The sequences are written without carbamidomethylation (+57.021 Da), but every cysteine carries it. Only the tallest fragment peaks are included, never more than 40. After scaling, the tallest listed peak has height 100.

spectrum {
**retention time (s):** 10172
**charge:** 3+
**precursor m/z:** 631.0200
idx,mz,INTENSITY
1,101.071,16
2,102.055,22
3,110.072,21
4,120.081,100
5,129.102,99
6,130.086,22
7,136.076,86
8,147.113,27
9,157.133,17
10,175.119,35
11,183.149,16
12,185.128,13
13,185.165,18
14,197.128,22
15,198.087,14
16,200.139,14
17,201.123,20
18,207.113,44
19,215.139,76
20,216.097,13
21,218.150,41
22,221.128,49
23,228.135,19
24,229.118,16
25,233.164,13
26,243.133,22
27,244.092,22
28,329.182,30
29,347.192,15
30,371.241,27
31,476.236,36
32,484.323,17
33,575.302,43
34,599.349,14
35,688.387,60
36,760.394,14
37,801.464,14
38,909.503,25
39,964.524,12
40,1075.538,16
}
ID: ELVQSLKEYILVEEAK (very strong, 99%)
Modifications: none
Theoretical neutral mass: 1890.0350 Da
Precursor error: +1.7 ppm
Matched intensity: 62%
Protein match: Prolyl 4-hydroxylase subunit alpha-2 (P4HA2, O15460)
Residues: 39-54
Organism: Homo sapiens
Residues whose order the peaks leave open: E1-L2, V3-E8
Ion assignments:
129.102 y1-H2O+
136.076 Imm-Y
215.139 a2+
688.387 y6+
575.302 y5+
218.150 y2+
476.236 y4+
329.182 y3-H2O+
147.113 y1+
909.503 b8-H2O+
130.086 y1-NH3+
243.133 b2+
102.055 a1+
201.123 y2-NH3+
228.135 int(VQ)
101.071 Imm-Q
229.118 int(VE)
347.192 y3+
200.139 y2-H2O+
198.087 int(QS-H2O)
801.464 y7+
216.097 int(QS)
964.524 y8+

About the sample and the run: The sample originates from Homo sapiens. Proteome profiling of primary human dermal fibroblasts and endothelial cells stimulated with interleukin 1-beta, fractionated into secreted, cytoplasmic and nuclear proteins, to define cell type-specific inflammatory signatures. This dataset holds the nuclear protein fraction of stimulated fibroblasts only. Conditions of this sample: material: fibroblast cells; treatment: interleukin 1-beta; extract: nuclear protein fraction; method: data-dependent LC-MS/MS, Q Exactive, label-free. Enzyme used for proteolysis: trypsin. The method of fragmentation was HCD.